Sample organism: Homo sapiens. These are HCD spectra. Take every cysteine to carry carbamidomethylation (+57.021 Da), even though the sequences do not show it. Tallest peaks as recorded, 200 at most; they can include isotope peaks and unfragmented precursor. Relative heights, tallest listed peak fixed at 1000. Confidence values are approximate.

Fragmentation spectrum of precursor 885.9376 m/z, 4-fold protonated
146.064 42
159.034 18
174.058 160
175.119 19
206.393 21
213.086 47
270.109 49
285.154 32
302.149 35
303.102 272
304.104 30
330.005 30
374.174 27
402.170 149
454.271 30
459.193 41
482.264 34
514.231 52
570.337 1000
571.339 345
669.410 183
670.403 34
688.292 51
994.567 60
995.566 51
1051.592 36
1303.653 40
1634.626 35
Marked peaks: 175.119 is y1 +R, 570.337 is y5, 669.410 is y6 +V, 994.567 is y9 +PDL, 1051.592 is y10 +G, 174.058 is b1 +(ac)-M, 303.102 is b2 +E, 402.170 is b3 +V, 459.193 is b4 +G, 688.292 is b6 +QT, 146.064 is a1, 374.174 is a3, 213.086 is PD internal, 270.109 is GPD internal, 285.154 is VGQ internal, 302.149 is PFG internal, 514.231 is PFGPD internal, 304.104 is b2 M+1, 571.339 is y5 M+1, 995.566 is y9 M+1
Proposed sequence: (ac)-MEVGQTGSQNLTTGTDKPEAASPFGPDLVPVAQR
Match probability: 90%
Formula: C151H242N42O54S; Theoretical neutral mass: 3539.7202 Da; Error: +0.3 ppm; Source protein: HSPB1-associated protein 1 (HSPBAP1, Q96EW2); Protein positions: 365-398; Organism: Homo sapiens; Order not shown by the fragments: Q5-T6, G7-F24, P26-L28, P30-Q33